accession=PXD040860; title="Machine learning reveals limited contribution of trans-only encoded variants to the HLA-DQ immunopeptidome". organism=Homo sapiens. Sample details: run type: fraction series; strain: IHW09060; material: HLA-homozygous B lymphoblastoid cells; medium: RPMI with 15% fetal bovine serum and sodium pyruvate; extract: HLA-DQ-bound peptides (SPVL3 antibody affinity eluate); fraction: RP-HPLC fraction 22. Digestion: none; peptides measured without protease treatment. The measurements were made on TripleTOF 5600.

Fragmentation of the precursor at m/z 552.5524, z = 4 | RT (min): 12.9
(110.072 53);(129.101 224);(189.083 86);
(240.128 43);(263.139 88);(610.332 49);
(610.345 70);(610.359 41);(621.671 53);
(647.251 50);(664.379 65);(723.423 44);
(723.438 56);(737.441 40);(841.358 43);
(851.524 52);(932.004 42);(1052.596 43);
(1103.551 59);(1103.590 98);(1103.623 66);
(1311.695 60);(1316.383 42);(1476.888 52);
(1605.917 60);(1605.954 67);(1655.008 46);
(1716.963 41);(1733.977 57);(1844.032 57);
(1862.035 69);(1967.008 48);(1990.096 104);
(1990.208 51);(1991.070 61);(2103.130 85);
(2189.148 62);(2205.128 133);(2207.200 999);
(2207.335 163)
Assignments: 110.072 immonium H, 189.083 a2, 610.345 y5, 621.671 y15^3, 664.379 y16^3, 723.423 y6, 851.524 y7, 932.004 y15^2, 1476.888 y12, 1605.917 y13, 1716.963 y14-NH3, 1733.977 y14, 1991.070 y16, 2103.130 y17-NH3, 2207.200 parent
Peptide call: SEKEQEIERLNKLLRQHG
Est. probability: 90%
Could also be: -
Intensity explained: 50%; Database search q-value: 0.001; Observed mass: 2206.180 Da; Order taken from the database: S1-E2, I7-N11, L14-G18